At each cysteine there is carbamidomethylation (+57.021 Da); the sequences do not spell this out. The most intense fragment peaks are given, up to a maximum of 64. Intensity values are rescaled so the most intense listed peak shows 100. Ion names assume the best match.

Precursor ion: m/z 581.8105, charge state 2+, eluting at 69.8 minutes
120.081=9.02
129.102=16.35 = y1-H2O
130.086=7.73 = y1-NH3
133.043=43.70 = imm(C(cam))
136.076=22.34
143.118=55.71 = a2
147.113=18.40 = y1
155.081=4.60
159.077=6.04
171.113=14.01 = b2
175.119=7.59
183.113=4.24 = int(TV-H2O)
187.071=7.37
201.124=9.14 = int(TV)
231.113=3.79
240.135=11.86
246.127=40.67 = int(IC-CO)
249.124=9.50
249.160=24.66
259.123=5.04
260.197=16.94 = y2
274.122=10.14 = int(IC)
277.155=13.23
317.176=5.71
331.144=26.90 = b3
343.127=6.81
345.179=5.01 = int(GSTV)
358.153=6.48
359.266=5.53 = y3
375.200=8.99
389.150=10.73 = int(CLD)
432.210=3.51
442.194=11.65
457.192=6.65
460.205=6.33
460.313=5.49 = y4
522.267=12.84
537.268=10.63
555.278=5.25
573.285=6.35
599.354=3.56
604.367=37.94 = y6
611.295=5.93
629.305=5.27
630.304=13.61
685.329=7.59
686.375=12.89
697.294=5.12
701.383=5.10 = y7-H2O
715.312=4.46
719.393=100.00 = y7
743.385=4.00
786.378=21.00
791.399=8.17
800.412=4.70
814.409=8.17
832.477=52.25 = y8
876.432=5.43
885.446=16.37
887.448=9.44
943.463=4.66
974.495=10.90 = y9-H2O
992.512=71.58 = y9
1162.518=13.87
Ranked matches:
  GICLDGSTVLK 99%
Modifications: only the fixed ones
Elemental formula: C49H87N13O17S
Explained intensity: 61%
Bonds covered: 8 of 10
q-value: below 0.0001
Protein match: Phosphotransferase (g.34411, A0A1B6FZ30)
Residues: 38-48
Observed mass: 1161.606 Da

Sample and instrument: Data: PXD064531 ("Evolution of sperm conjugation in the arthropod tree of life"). Conditions of this sample: organism: Cuerna striata; material: spermatostyles (pooled from several males); extract: SDS-PAGE gel slice, in-gel tryptic digest; fraction: gel slice 2. Proteolysis: trypsin. The instrument used was Orbitrap Fusion Lumos.